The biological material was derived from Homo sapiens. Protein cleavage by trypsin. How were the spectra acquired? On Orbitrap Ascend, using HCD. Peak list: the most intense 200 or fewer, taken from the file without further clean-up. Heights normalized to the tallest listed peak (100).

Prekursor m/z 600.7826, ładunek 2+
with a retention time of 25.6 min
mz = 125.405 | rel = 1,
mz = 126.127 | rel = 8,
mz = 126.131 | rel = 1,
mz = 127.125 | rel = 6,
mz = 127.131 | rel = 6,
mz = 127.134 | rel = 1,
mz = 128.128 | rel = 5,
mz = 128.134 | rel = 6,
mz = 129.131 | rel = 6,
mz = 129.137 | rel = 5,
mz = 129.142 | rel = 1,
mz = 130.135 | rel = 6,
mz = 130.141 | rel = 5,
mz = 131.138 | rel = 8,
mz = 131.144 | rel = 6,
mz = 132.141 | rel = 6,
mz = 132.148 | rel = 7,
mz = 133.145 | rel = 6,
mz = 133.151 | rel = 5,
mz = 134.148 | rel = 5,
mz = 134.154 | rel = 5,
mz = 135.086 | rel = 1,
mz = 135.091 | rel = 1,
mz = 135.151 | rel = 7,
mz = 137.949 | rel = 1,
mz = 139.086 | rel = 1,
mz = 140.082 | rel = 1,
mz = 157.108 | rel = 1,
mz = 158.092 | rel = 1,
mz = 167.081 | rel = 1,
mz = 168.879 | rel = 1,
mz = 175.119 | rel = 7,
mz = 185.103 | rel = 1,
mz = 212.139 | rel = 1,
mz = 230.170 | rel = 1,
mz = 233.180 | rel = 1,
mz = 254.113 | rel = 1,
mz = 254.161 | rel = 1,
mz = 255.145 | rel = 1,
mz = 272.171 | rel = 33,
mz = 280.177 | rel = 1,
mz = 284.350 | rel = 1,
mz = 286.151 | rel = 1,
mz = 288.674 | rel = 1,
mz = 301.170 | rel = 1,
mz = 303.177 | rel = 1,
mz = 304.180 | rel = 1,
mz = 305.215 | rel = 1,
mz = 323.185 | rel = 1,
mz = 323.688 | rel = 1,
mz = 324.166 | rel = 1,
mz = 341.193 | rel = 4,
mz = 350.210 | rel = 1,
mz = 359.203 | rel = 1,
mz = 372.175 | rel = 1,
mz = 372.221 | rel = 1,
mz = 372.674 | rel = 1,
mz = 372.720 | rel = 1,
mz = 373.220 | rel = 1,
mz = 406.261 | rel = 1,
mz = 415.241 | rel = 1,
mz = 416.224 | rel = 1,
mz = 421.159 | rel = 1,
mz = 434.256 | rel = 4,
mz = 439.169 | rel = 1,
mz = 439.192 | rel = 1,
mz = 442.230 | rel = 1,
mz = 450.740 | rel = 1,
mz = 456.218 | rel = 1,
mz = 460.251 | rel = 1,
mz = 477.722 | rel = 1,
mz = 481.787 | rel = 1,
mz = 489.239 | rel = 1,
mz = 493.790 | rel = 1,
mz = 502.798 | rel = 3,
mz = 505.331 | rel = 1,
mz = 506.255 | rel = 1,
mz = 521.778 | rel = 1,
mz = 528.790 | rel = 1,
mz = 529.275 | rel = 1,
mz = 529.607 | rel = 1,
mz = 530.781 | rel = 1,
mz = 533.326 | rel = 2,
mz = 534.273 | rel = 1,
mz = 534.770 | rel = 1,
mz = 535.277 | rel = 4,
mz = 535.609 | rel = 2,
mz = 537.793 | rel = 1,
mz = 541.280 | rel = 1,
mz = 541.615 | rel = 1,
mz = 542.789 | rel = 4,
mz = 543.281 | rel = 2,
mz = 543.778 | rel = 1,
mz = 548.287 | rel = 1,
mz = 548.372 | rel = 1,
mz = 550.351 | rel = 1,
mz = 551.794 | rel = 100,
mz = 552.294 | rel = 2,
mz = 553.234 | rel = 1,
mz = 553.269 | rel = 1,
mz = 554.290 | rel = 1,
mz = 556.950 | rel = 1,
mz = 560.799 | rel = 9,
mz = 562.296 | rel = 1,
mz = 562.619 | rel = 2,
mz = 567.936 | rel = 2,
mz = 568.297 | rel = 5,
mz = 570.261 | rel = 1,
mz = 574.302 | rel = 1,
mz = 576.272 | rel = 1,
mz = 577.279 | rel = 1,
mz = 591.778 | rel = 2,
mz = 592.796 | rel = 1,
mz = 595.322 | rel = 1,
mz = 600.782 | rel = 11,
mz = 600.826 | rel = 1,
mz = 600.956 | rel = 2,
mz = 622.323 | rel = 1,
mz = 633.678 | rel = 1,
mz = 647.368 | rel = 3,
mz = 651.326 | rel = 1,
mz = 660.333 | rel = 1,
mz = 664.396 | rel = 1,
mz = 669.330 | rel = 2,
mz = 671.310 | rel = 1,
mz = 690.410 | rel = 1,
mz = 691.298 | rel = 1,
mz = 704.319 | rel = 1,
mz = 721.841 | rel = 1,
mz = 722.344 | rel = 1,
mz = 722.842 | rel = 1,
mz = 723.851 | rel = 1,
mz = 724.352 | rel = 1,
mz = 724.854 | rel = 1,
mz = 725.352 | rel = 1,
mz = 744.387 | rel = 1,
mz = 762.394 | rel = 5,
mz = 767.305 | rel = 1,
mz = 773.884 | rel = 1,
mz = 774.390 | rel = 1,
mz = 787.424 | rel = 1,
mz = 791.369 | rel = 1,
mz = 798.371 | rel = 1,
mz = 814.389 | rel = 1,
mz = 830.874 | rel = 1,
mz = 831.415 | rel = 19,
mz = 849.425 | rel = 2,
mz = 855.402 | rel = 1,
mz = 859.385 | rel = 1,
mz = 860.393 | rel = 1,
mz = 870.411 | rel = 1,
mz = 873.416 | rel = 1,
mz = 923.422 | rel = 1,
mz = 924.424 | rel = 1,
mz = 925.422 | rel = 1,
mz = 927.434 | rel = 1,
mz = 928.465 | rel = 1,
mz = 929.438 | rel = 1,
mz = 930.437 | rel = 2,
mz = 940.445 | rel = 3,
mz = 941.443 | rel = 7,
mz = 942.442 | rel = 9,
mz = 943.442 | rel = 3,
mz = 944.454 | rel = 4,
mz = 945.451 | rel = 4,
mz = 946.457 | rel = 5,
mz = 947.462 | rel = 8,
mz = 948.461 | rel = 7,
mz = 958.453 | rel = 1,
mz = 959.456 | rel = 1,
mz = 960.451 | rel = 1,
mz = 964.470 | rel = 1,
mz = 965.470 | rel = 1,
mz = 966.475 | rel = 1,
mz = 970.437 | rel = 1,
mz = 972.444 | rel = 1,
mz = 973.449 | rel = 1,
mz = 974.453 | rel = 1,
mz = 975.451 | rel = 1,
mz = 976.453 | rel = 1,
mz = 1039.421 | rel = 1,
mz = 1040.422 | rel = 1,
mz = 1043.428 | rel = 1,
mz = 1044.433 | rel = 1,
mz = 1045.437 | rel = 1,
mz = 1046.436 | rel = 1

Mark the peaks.
y1	175.119
y2	272.171
y3	439.169
y6	767.305
b1	434.256
b2	533.326
b3	647.368
b4	762.394
y1-H2O	157.108
y1-NH3	158.092
y2-H2O	254.161
y2-NH3	255.145
y3-H3PO4	341.193
y3-H2O	421.159
y4-H3PO4	456.218
y5-H3PO4	570.261
y6-H3PO4	669.330
b4-H2O	744.387
b5-H3PO4	831.415
b6-H3PO4	928.465
a1	406.261
a2	505.331
prec-H3PO4++	551.794
prec-H2O++	591.778
prec++	600.782
intact tag	305.215
tag reporter	126.127
tag reporter	126.131
tag reporter	127.125
tag reporter	127.131
tag reporter	127.134
tag reporter	128.128
tag reporter	128.134
tag reporter	129.131
tag reporter	129.137
tag reporter	129.142
tag reporter	130.135
tag reporter	130.141
tag reporter	131.138
tag reporter	131.144
tag reporter	132.141
tag reporter	132.148
tag reporter	133.145
tag reporter	133.151
tag reporter	134.148
tag reporter	134.154
tag reporter	135.151
prec-H3PO4++ iso1	552.294

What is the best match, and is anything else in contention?
[TMTpro]-EVNDS[Phospho]PR
Conf.: 99%
Other contenders: nothing close

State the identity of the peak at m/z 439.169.
At m/z 439.169 the ion is y3, which denotes the last 3 residues (SPR), charge 1+.

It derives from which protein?
Zinc finger protein 532 (ZNF532, Q9HCE3), residues 303 to 309.

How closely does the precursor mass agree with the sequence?
The mass error is -0.1 ppm, as the calculated m/z is 600.7827.

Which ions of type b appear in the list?
b1, b2, b3 and b4.